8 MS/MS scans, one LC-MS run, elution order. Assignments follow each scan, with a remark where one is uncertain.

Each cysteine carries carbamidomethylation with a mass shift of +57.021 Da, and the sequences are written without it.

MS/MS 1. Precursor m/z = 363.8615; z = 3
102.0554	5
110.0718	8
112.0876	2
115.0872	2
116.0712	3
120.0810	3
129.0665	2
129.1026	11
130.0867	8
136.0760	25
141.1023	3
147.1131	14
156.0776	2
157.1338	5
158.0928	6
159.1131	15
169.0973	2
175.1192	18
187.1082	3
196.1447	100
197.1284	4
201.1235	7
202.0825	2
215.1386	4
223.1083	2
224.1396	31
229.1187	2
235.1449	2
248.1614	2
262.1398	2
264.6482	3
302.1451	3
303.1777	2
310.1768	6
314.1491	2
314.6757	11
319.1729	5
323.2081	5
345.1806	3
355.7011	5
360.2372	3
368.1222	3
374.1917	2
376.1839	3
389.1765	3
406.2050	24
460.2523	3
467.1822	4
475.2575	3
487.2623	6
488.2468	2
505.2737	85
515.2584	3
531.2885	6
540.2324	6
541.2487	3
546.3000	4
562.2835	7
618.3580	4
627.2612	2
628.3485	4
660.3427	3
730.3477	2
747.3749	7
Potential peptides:
1. TIM[+15.9949]LANSAPR (prob. 0.40)
2. VSELGGVGASGR picked at isotope +1 (prob. 0.10)
3. none of these (prob. 0.50)
Precursor neutral mass: 1088.563 Da
Ion assignments, assuming the first: 112.0876: imm R-17 | 158.0928: y1-17 | 175.1192: y1 | 197.1284: b2-18 | 215.1386: b2 | 355.7011: y7-18^2+ | 475.2575: b4 | 546.3000: b5 | 660.3427: b6 | 730.3477: b7-17 | 747.3749: b7

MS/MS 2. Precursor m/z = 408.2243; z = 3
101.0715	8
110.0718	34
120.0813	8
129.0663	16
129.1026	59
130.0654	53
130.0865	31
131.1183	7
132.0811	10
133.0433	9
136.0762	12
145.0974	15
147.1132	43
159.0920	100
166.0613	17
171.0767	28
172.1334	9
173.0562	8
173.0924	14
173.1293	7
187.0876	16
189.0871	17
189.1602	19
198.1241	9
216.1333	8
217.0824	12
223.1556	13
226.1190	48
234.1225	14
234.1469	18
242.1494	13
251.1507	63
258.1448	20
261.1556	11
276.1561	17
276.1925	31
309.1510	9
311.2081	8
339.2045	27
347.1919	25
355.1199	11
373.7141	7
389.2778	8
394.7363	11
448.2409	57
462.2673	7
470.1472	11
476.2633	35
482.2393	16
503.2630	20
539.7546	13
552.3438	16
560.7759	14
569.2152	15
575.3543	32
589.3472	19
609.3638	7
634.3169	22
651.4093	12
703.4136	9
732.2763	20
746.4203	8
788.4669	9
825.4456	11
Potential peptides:
1. LHPQIWTAEK (prob. 0.99)
Error: +0.4 ppm
Share of listed intensity explained: 46%
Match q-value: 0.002
Precursor neutral mass: 1221.651 Da
Ion assignments: 101.0715: imm Q | 110.0718: imm H | 129.1026: y1-18 | 130.0865: y1-17 | 147.1132: y1 | 159.0920: imm W | 223.1556: a2 | 251.1507: b2 | 258.1448: y2-18 | 276.1561: y2 | 309.1510: y5-17^2+ | 339.2045: int PQI | 347.1919: y3 | 448.2409: y4 | 476.2633: b4 | 589.3472: b5 | 634.3169: y5

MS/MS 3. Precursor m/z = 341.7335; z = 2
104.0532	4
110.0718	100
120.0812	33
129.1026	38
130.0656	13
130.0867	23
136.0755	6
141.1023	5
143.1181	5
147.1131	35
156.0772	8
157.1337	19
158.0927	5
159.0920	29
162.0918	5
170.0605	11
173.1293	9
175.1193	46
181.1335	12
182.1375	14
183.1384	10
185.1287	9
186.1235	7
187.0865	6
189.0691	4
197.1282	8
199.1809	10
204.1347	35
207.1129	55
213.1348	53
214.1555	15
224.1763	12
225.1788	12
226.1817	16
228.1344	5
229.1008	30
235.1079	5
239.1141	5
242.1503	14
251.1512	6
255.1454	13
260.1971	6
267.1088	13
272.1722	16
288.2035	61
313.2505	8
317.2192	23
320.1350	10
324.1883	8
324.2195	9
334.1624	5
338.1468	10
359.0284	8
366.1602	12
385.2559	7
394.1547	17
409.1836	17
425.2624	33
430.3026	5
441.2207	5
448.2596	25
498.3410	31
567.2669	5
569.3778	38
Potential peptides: unknown
Precursor neutral mass: 681.452 Da

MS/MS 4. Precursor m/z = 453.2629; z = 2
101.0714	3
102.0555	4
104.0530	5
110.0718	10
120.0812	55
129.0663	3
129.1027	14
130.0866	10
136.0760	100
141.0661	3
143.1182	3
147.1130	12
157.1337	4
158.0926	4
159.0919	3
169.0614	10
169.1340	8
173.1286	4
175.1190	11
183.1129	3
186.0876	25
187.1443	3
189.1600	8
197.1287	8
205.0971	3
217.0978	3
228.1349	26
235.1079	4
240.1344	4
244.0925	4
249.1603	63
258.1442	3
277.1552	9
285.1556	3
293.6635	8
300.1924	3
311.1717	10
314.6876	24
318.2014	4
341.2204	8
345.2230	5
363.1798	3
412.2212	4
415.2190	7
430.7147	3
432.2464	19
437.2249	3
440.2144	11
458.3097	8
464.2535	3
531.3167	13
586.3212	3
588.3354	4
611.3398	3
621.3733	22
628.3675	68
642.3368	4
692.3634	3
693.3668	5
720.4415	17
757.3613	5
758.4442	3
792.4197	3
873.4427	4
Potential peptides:
1. GQVYILGR (prob. 0.75)
2. none of these (prob. 0.25)
Precursor neutral mass: 904.511 Da
Ion assignments: 101.0714: imm Q | 136.0760: imm Y | 158.0926: a2 | 169.0614: b2-17 | 175.1190: y1 | 186.0876: b2 | 285.1556: b3 | 345.2230: y3 | 458.3097: y4 | 621.3733: y5 | 720.4415: y6

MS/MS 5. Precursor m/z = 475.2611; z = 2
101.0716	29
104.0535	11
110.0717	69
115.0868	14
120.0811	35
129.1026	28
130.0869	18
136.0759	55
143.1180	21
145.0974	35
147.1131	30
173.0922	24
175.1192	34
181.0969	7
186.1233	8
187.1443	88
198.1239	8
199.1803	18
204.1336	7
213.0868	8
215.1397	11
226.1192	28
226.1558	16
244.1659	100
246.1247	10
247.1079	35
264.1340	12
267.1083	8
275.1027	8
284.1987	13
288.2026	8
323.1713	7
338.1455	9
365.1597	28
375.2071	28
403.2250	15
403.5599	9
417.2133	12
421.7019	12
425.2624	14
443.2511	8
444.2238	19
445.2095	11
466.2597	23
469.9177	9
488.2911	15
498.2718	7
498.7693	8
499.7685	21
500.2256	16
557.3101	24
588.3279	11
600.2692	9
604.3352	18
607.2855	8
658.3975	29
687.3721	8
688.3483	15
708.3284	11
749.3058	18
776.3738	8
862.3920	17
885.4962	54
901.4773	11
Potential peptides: unassigned
Precursor neutral mass: 948.508 Da

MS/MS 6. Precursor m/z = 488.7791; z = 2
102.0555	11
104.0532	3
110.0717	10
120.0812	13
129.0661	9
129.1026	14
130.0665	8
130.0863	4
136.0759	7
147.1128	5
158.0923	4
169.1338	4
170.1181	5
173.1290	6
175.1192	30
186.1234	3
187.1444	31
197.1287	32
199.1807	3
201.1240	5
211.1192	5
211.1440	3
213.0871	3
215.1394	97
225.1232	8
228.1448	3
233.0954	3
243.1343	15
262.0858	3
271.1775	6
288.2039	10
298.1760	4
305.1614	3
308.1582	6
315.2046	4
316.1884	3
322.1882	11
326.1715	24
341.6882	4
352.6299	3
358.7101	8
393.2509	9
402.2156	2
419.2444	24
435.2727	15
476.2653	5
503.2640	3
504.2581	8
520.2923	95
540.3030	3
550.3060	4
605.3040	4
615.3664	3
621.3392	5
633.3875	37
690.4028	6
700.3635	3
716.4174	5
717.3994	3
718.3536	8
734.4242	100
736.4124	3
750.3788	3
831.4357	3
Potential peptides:
1. EITLTMLR (prob. 0.99)
Error: +1.4 ppm
Share of listed intensity explained: 59%
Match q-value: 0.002
Precursor neutral mass: 975.544 Da
Ion assignments: 102.0555: a1 | 104.0532: imm M | 158.0923: y1-17 | 175.1192: y1 | 215.1394: a2 | 225.1232: b2-18 | 233.0954: int TM | 243.1343: b2 | 271.1775: y2-17 | 288.2039: y2 | 316.1884: a3 | 326.1715: b3-18 | 358.7101: y6-18^2+ | 402.2156: y3-17 | 419.2444: y3 | 503.2640: y4-17 | 520.2923: y4 | 540.3030: b5-18 | 615.3664: y5-18 | 716.4174: y6-18 | 717.3994: y6-17 | 734.4242: y6

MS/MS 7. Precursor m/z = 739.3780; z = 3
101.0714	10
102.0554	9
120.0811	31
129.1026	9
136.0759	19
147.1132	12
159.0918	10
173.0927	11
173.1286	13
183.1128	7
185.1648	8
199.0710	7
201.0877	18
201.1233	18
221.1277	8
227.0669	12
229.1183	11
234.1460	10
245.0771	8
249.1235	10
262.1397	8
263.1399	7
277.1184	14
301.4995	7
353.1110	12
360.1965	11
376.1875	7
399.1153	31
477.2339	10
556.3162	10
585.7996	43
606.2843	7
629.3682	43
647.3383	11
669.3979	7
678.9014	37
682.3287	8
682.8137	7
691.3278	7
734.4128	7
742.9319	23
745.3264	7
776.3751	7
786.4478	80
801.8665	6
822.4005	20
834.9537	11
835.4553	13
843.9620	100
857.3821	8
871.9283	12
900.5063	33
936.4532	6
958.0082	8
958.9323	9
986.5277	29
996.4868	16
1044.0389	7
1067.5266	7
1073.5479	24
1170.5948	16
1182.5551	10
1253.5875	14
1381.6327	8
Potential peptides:
1. EDGDLDSQVSSAGLSTILRPR (prob. 0.90)
Error: +1.9 ppm
Share of listed intensity explained: 47%
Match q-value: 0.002
Precursor neutral mass: 2215.112 Da
Ion assignments: 101.0714: imm Q | 102.0554: a1 | 227.0669: b2-18 | 229.1183: int DL | 245.0771: b2 | 399.1153: b4-18 | 629.3682: y12^2+ | 678.9014: y13^2+ | 734.4128: y14-17^2+ | 742.9319: y14^2+ | 786.4478: y15^2+ | 834.9537: y16-18^2+ | 835.4553: y16-17^2+ | 843.9620: y16^2+ | 900.5063: y17^2+ | 958.0082: y18^2+ | 986.5277: y19^2+ | 1044.0389: y20^2+
Likely interfering peptide: VTFEVYVQADAPHGVAWDSK, charge 3, m/z 740.36; its peaks: 147.1132: y1 | 201.1233: b2 | 234.1460: y2 | 477.2339: b4 | 996.4868: y9 | 1067.5266: y10 | 1182.5551: y11 | 1253.5875: y12

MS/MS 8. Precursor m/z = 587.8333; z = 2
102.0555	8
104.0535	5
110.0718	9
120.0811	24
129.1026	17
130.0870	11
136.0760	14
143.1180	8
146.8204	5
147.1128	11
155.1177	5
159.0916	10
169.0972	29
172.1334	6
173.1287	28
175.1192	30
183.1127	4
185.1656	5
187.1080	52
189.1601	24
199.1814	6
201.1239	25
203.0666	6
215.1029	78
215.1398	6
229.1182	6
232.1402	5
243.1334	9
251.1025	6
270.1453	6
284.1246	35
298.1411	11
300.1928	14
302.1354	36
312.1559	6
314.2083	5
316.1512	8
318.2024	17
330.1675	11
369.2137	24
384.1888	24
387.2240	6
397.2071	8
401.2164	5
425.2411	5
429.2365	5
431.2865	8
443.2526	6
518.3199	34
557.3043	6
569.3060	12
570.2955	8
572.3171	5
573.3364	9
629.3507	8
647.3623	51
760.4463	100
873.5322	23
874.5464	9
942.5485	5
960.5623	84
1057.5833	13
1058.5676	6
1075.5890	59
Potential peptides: unknown
Precursor neutral mass: 1173.652 Da

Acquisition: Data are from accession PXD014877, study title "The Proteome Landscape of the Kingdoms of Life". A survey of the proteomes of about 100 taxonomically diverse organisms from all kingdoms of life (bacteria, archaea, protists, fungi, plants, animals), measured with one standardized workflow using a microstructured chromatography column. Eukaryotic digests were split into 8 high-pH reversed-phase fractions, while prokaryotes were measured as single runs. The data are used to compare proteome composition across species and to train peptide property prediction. Experimental condition: organism: Gallus gallus; fraction: high-pH fraction 7. Proteins were digested with trypsin. Spectra from Q Exactive, fragmentation method HCD.